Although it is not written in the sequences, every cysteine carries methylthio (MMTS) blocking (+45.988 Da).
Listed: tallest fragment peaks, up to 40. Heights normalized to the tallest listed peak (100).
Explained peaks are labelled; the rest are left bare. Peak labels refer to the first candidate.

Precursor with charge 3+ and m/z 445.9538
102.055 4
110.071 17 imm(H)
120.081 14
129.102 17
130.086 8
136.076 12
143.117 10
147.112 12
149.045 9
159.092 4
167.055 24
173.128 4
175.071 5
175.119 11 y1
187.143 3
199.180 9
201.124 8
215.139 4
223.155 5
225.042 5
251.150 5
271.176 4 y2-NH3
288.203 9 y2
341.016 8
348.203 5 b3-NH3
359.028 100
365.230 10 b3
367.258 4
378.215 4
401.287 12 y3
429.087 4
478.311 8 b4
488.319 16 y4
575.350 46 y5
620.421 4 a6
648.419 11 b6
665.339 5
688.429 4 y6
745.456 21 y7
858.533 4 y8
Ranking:
1) KVHILGISSLLR, 99%
Calculated monoisotopic mass: 1334.8398 Da; Share of listed intensity explained: 39%; Bonds covered: 9 of 11; Protein: Importin beta-like protein KAP120 (KAP120, Q02932); Residues: 900-911; Neutral mass: 1334.840 Da

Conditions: This one is from Saccharomyces cerevisiae. Sample conditions: material: whole cell lysate, affinity pulldown eluate; medium: YPD; time: mid-exponential phase. Protein cleavage by trypsin. The spectra were recorded on Q Exactive.